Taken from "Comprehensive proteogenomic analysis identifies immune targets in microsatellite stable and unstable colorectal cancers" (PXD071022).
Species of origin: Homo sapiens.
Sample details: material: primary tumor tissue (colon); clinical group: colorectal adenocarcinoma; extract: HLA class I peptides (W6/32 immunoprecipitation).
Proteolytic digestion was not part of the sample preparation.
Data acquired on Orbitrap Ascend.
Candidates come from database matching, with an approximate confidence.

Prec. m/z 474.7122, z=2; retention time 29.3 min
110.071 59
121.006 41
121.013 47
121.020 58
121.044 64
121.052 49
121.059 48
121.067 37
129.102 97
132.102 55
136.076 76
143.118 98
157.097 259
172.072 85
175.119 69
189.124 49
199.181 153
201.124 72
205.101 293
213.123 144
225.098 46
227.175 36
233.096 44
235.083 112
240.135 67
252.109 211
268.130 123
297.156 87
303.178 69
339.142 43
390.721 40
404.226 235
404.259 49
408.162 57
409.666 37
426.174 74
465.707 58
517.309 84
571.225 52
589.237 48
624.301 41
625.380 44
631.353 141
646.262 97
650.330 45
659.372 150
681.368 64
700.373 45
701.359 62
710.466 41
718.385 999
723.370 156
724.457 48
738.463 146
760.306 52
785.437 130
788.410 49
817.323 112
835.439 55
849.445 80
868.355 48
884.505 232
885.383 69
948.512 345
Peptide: NHSSYGNGI - almost certain
PTMs: none | Chemical formula: C39H57N13O15 | Precursor mass error: +0.1 ppm | Explained intensity: 17% | Bonds covered: 7 of 8 | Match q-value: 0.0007 | Protein match: SUMO-specific isopeptidase USPL1 (USPL1, Q5W0Q7) | Location: 864-872
Peak annotations:
110.071 59 imm H
121.006 41 ?
121.013 47 ?
121.020 58 ?
121.044 64 ?
121.052 49 ?
121.059 48 ?
121.067 37 ?
129.102 97 ?
132.102 55 y1
136.076 76 imm Y
143.118 98 ?
157.097 259 ?
172.072 85 ?
175.119 69 ?
189.124 49 y2
199.181 153 ?
201.124 72 ?
205.101 293 ?
213.123 144 ?
225.098 46 ?
227.175 36 ?
233.096 44 ?
235.083 112 b2-NH3
240.135 67 ?
252.109 211 b2
268.130 123 ?
297.156 87 ?
303.178 69 ?
339.142 43 b3
390.721 40 ?
404.226 235 ?
404.259 49 ?
408.162 57 b4-H2O
409.666 37 ?
426.174 74 b4
465.707 58 precursor-H2O++
517.309 84 ?
571.225 52 b5-H2O
589.237 48 b5
624.301 41 ?
625.380 44 ?
631.353 141 ?
646.262 97 b6
650.330 45 ?
659.372 150 ?
681.368 64 ?
700.373 45 ?
701.359 62 ?
710.466 41 ?
718.385 999 ?
723.370 156 ?
724.457 48 ?
738.463 146 ?
760.306 52 b7
785.437 130 ?
788.410 49 ?
817.323 112 b8
835.439 55 ?
849.445 80 ?
868.355 48 ?
884.505 232 ?
885.383 69 ?
948.512 345 ?